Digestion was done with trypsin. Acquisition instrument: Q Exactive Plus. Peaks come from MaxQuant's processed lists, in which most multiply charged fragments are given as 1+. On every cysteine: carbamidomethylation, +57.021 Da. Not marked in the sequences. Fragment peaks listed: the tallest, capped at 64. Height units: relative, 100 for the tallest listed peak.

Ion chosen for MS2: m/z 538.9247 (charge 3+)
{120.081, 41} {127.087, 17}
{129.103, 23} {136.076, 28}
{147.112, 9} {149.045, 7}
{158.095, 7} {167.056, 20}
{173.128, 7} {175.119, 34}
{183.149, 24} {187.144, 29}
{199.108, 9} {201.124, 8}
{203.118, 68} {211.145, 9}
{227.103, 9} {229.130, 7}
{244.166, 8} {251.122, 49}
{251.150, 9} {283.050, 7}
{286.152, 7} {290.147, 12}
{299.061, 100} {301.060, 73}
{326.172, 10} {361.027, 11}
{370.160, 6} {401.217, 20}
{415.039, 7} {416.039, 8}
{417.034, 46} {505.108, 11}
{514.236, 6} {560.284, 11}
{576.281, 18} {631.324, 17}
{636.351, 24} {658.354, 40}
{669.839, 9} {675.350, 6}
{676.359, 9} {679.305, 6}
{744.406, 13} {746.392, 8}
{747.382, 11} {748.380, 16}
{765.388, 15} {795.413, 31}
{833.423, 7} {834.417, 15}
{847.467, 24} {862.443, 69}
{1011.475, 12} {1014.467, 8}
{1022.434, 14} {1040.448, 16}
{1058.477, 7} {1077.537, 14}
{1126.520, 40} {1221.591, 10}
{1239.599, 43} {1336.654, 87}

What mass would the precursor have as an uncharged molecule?
Applying (m/z − 1.00728) × 3 yields 1613.752 Da.

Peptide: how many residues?
It has 14 residues.

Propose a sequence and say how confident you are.
FMPLDSEHGTVPER, very high

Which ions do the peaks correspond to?
175.119 → y1+ +R
401.217 → y3+ +PE
658.354 → y6+ +GTV
795.413 → y7+ +H
1126.520 → y10+ +DSE
1239.599 → y11+ +L
1336.654 → y12+ +P
158.095 → y1-NH3+
286.152 → y2-H2O+
1221.591 → y11-H2O+
251.122 → a2+
326.172 → internal PLD
679.305 → internal PLDSEH
120.081 → Imm-F